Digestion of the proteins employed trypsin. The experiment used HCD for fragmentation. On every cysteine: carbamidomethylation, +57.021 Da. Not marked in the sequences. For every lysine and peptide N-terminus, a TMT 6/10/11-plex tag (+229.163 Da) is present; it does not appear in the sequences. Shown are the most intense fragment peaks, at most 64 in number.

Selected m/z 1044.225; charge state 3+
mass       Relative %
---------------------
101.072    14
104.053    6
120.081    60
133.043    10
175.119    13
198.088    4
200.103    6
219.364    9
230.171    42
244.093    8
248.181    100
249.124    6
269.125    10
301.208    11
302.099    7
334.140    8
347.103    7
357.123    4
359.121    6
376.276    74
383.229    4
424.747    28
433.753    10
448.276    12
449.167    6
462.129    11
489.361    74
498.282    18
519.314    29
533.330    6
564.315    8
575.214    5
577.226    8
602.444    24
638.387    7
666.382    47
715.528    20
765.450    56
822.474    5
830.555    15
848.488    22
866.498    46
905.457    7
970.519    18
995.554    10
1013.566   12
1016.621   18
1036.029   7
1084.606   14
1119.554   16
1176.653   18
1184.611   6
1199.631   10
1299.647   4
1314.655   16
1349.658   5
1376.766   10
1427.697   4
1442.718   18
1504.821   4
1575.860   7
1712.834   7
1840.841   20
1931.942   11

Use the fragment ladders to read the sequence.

The precursor sits at m/z 1044.225 with charge 3+, so the neutral mass is 3129.653 Da.

From the C-terminus, the y series, with water plus one proton (19.018) as its origin:
y1 376.276: +357.258 = K(+229.16)
y2 489.361: +113.085 = L/I
y3 602.444: +113.083 = L/I
y4 715.528: +113.084 = L/I
y5 830.555: +115.027 = D
y(n) 1016.621: +186.066 = a gap consistent with W, or A + D, or E + G
y(n) 1176.653: +160.032 = C(+57.02)
y(n) 1376.766: +200.113 = a gap consistent with L/I + S, or T + V
y(n) 1504.821: +128.055 = Q
y(n) 1575.860: +71.039 = A
End of the y ladder to MH+: 1554.80 = residues left unassigned

In the b series, reading runs from the N-terminus and begins at a proton (1.007):
b1 301.208: +300.201 = A with the terminal +229.16
b2 448.276: +147.068 = F
b3 519.314: +71.038 = A
b4 666.382: +147.068 = F
b5 765.450: +99.068 = V
b6 866.498: +101.048 = T
b7 1013.566: +147.068 = F
b8 1084.606: +71.040 = A
b9 1199.631: +115.025 = D
b10 1314.655: +115.024 = D
b11 1442.718: +128.063 = Q

Joining the ladders at b 1442.718 and y 1575.860: 113.09 = L/I

The steps fix AFAFVTFADDQLAQ<gap 200.113>C<gap 186.066>DLLLK, where a mass stands for residues that they leave open. L = Leu or Ile.

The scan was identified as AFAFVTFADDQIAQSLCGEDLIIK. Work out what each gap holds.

Gap 200.113 -> SL (200.116)
Gap 186.066 -> GE (186.064)
The peptide's calculated mass is 3129.646 Da.

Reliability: 99%
Peak identities: 101.072 imm. Q, 120.081 imm. F, 133.043 imm. C(cam), 200.103 AQ internal, 230.171 intact tag, 244.093 DQ internal, 249.124 TF internal, 301.208 b1, 302.099 ADD internal, 334.140 FAD internal, 347.103 CGE internal, 359.121 DDQ internal, 376.276 y1, 448.276 b2, 449.167 FADD internal, 462.129 CGED internal, 489.361 y2, 519.314 b3, 602.444 y3, 638.387 a4, 666.382 b4, 715.528 y4, 765.450 b5, 830.555 y5, 848.488 b6-H2O, 866.498 b6, 995.554 b7-H2O, 1013.566 b7, 1016.621 y7, 1084.606 b8, 1176.653 y8, 1199.631 b9, 1314.655 b10, 1376.766 y10, 1442.718 b11, 1504.821 y11, 1575.860 y12
Likely interfering peptide: FGVEQDVDMVFASFIR (2+), giving 175.119 y1, 533.330 b3, 905.457 b6, 970.519 y8, 1119.554 b8, 1184.611 y10, 1299.647 y11, 1349.658 b10, 1427.697 y12, 1712.834 y15